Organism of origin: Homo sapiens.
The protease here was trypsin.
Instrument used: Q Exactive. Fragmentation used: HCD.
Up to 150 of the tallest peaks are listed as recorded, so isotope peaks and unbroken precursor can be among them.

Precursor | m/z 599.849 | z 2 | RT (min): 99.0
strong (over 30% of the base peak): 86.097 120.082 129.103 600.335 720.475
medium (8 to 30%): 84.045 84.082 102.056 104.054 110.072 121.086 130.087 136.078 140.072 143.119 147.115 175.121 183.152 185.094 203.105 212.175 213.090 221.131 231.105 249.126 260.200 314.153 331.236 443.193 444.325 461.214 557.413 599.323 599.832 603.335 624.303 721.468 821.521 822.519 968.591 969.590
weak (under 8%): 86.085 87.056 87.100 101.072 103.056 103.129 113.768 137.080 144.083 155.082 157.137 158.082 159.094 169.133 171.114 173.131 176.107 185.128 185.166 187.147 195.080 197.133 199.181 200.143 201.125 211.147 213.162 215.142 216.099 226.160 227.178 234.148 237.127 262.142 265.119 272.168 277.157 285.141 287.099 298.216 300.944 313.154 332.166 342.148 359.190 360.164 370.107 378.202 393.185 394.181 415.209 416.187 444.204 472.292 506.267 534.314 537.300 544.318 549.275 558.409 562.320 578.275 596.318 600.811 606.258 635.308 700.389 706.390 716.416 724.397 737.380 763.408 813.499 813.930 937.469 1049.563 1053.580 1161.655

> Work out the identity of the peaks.
immonium E-H2O 84.045 | immonium K-NH3 84.082 | immonium L/I 86.097 | immonium L/I M+1 87.100 | a1 102.056 | immonium F 120.082 | immonium F M+1 121.086 | y1-H2O 129.103 | y1-NH3 130.087 | immonium Y 136.078 | immonium Y M+1 137.080 | y1 147.115 | internal LL-CO 199.181 | a2 203.105 | b2-H2O 213.090 | internal TF-CO 221.131 | internal LL 227.178 | internal TY-CO 237.127 | internal TF 249.126 | y2 260.200 | internal TY 265.119 | internal YL 277.157 | internal LLA 298.216 | y3 331.236 | b3-H2O 360.164 | y4 444.325 | b4-H2O 461.214 | y5 557.413 | y6 720.475 | y7 821.521 | y7 M+1 822.519 | y8 968.591 | y8 M+1 969.590

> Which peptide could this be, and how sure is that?
1. ETFTYLLALK [99%]

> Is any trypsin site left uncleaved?
Count: 0.

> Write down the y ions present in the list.
y1, y2, y3, y4, y5, y6, y7 and y8.

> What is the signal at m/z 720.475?
What appears at m/z 720.475 is y6, namely the last 6 residues (YLLALK), charge 1+.